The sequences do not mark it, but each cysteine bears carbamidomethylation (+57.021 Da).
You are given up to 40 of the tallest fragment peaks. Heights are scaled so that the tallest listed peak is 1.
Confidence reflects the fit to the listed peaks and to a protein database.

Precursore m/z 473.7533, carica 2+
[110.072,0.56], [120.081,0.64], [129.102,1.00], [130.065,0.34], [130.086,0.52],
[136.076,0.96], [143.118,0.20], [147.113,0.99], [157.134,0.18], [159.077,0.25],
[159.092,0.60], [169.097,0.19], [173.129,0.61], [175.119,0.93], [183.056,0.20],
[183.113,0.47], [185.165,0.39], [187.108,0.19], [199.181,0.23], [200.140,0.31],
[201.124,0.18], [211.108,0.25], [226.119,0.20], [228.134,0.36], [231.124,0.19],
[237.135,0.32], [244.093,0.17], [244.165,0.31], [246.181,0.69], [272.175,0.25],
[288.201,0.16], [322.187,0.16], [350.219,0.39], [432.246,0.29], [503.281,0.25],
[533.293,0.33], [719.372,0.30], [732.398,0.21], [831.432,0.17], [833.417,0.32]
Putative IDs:
  LNWTADVK (confidence 0.99)
Calculated mass: 945.4920 Da | Error: +0.1 ppm | Backbone bonds with an ion: 6 of 7 | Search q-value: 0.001 | Observed mass: 945.492 Da | Residues the ladder does not order: A5-D6
Fragment assignments: [(147.113, "y1"), (246.181, "y2"), (432.246, "y4"), (533.293, "y5"), (719.372, "y6"), (833.417, "y7"), (228.134, "b2"), (129.102, "y1-H2O"), (130.086, "y1-NH3"), (211.108, "b2-NH3"), (200.140, "a2"), (159.092, "immonium W")]

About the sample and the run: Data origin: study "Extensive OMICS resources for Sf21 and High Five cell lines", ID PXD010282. Organisms in this study: Spodoptera frugiperda and Trichoplusia ni. Sample details: strain: Sf21; material: cells; extract: tryptic peptides, high pH reversed-phase prefractionated; method: MaxQuant Andromeda peak list, HCD FTMS. Enzyme used for proteolysis: trypsin. Fragments with a clear isotope pattern were recalculated as singly charged ions.